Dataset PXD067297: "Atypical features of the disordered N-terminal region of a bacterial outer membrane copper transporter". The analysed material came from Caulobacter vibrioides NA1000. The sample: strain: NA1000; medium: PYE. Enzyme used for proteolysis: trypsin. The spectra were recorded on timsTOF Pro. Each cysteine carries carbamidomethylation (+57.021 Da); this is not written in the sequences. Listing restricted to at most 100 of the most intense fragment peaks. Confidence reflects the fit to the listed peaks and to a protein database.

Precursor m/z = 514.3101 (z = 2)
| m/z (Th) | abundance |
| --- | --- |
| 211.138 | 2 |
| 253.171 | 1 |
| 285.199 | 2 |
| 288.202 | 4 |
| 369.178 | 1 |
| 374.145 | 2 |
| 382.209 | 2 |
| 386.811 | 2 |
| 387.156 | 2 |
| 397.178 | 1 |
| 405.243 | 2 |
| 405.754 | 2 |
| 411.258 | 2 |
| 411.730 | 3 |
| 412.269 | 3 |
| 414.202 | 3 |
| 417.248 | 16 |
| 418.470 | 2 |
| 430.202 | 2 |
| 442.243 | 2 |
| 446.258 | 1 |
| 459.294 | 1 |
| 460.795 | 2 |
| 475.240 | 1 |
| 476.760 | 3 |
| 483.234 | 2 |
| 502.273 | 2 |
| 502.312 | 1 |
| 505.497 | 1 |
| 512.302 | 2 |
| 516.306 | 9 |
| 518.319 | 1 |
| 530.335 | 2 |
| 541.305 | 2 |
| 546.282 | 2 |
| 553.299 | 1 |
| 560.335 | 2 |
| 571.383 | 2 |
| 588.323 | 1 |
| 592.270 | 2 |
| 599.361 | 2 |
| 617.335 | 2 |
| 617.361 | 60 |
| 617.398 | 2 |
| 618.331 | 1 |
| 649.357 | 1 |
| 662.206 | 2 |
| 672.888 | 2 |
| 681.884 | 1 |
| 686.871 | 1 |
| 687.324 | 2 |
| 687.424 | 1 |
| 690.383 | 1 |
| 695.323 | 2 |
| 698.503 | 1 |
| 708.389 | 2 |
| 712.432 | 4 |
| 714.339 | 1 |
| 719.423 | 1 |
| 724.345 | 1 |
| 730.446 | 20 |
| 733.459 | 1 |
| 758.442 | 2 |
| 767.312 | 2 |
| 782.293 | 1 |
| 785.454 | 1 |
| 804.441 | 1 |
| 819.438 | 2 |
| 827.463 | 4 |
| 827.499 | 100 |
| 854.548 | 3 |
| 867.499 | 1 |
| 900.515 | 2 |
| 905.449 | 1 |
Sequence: TVPITVEIR - confident
Modified residues: none
Formula: C46H82N12O14
Monoisotopic mass: 1026.6073 Da
Precursor mass error: -1.7 ppm
Bond coverage: 6 of 8
Measured neutral mass: 1026.606 Da
Residues whose order the peaks leave open: T1-V2, I8-R9
What each peak is: y7 (827.499), y5 (617.361), y6 (730.446), y3 (417.248), y4 (516.306), y2 (288.202), y6-H2O (712.432), y5-H2O (599.361), b4 (411.258), b5 (512.302), y7-H2O++ (405.243)